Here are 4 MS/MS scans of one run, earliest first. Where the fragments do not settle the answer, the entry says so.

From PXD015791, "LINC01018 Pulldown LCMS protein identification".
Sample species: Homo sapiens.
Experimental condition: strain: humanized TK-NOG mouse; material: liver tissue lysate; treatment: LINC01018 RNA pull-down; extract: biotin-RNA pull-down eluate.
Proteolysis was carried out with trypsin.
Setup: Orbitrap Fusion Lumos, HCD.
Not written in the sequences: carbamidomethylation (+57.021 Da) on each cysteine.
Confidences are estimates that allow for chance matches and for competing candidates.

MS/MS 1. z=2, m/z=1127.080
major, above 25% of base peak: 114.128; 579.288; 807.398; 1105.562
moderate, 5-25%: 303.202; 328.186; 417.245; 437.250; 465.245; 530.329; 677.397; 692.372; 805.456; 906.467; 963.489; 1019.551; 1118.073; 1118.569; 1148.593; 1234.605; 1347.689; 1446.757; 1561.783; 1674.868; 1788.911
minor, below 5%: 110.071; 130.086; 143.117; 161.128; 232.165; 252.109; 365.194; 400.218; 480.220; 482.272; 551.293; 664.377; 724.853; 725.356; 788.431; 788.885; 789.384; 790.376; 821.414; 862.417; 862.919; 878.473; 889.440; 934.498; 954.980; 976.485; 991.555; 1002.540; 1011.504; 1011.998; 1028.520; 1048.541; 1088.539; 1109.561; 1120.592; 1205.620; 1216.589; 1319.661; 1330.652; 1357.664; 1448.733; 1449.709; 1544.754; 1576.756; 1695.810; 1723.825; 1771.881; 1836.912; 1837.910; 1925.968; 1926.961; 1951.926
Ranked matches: unidentified
Observed mass: 2252.145 Da

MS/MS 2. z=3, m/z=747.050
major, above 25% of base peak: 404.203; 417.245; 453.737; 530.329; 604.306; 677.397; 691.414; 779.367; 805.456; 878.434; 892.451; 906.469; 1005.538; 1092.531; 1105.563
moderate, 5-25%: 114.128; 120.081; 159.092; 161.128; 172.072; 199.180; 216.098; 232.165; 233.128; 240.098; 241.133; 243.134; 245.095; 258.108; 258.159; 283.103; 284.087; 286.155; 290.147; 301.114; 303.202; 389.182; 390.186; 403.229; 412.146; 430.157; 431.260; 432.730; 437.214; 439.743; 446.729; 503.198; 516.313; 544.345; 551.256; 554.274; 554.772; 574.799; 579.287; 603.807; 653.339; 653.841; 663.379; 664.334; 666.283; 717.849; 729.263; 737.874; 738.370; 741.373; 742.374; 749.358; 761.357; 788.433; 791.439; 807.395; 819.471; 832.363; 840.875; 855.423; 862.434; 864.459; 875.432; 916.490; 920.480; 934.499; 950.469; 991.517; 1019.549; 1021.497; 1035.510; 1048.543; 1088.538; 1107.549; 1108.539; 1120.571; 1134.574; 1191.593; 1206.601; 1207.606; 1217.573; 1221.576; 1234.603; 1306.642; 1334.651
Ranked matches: no reliable match
Observed mass: 2238.128 Da

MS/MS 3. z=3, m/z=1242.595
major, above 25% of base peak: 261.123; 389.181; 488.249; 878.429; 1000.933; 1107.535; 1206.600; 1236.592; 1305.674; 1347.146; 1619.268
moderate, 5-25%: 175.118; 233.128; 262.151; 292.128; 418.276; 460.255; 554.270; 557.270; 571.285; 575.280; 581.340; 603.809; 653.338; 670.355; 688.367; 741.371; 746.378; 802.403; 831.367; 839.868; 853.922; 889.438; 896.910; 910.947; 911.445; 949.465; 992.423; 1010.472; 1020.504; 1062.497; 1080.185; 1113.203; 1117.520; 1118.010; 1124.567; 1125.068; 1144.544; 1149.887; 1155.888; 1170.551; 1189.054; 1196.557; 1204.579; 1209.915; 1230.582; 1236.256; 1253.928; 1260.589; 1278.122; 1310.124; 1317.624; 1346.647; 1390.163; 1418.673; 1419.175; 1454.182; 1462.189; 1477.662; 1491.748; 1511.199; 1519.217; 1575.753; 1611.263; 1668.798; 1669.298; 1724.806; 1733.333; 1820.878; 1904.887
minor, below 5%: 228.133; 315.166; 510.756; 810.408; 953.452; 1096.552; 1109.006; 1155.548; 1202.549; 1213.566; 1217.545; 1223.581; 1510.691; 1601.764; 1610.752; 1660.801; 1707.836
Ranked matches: not identified
Observed mass: 3724.763 Da

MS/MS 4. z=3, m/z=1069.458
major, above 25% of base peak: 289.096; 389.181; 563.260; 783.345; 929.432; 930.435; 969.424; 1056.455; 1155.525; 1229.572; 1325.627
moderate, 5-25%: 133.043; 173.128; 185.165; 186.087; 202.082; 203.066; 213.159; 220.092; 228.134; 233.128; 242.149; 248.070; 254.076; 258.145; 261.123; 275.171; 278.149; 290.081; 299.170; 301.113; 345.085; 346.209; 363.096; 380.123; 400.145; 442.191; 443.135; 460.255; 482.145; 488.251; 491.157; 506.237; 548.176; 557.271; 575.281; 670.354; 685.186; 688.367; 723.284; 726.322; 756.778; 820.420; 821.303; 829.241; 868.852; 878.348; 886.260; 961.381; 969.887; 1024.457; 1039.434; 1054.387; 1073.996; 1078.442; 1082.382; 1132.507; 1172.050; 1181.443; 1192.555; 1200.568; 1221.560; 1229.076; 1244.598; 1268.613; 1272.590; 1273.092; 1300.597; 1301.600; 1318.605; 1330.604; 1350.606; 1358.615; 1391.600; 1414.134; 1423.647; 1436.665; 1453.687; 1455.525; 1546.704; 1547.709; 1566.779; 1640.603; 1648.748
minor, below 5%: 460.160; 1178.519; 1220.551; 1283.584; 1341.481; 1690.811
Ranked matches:
* DSCQGDSGGPVVCNGQLQGIVSWGYGCAQK with a sodium ion in place of a proton (+21.982 Da); the site is not settled (good)
Observed mass: 3205.352 Da
Assigned peaks:
y9: 1056.455
y7: 783.345
y10: 1155.525
y12: 1325.627
y8: 969.424
y5: 563.260
CQ internal: 289.096
b3-H2O: 345.085
y26++: 1358.615
immonium C(cam): 133.043
IV-CO internal: 185.165
y6: 726.322
y13: 1453.687
b12: 1181.443
b5: 548.176
y3: 346.209
b11: 1082.382
GQL internal: 299.170
b3: 363.096
y13-NH3: 1436.665
y4: 506.237
y11: 1268.613
y14: 1566.779
SGG internal: 202.082
b6: 685.186
b8: 829.241
b2: 203.066
IV internal: 213.159
QG internal: 186.087
y2: 275.171
b9: 886.260
y9-NH3: 1039.434
QL internal: 242.149
b16: 1640.603
y27-NH3++: 1414.134
b4: 491.157
y2-NH3: 258.145
a11: 1054.387
b14: 1455.525
SC internal: 248.070
CNGQ internal: 460.160
b13: 1341.481